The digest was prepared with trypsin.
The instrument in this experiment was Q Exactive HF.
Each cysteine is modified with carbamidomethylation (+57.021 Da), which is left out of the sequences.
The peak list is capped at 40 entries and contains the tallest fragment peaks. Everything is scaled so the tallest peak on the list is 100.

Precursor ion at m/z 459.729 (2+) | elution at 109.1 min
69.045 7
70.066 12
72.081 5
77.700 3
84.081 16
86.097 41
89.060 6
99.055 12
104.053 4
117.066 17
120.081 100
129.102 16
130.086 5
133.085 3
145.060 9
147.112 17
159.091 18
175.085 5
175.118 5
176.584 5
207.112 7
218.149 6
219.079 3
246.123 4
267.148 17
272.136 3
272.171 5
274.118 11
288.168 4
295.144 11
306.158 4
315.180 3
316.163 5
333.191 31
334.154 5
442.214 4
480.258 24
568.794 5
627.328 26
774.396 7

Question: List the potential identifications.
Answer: GSFFFWK
How sure: confident, 99%
Could also be: none found

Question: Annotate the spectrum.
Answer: 84.081 = immonium K-NH3 | 117.066 = a2+ | 120.081 = immonium F | 129.102 = y1-H2O+ | 130.086 = y1-NH3+ | 145.060 = b2+ | 147.112 = y1+ | 159.091 = immonium W | 267.148 = internal-FF-CO | 274.118 = b3-H2O+ | 295.144 = internal-FF | 306.158 = internal-FW-CO | 315.180 = y2-H2O+ | 316.163 = y2-NH3+ | 333.191 = y2+ | 334.154 = internal-FW | 442.214 = internal-FFF | 480.258 = y3+ | 627.328 = y4+ | 774.396 = y5+

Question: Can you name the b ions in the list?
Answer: b2.

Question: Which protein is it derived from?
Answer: Lyase/dioxygenase (BATR1942_08475, A0ABM5LXH4), residues 87 to 93.